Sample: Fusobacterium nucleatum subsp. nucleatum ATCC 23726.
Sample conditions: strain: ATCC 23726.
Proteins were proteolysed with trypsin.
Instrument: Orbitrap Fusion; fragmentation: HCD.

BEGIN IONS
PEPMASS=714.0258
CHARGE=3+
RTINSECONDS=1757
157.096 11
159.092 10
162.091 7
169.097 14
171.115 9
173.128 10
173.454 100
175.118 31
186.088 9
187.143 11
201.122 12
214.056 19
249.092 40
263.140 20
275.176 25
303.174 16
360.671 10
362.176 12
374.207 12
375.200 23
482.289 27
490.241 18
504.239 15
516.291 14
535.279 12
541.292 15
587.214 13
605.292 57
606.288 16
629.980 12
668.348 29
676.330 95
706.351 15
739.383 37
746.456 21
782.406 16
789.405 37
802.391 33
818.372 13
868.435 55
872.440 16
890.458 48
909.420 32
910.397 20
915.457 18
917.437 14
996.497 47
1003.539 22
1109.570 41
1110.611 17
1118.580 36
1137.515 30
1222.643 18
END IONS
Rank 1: KYM[Oxidation]LENNIDLTLATEAER
Conf.: 99%
Mass error: +1.8 ppm | Cleavages seen: 10 of 17 | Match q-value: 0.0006 | From protein: Heavy metal translocating P-type ATPase (HMPREF0397_1123, D5RD38) | Position in protein: 511-528 | Species: Fusobacterium nucleatum
Fragment matches:
- 175.118: y(1)
- 375.200: y(3)
- 504.239: y(4)
- 605.292: y(5)
- 676.330: y(6)
- 789.405: y(7)
- 890.458: y(8)
- 1003.539: y(9)
- 1118.580: y(10)
- 909.420: b(7)
- 1137.515: b(9)
- 872.440: y(8)-H2O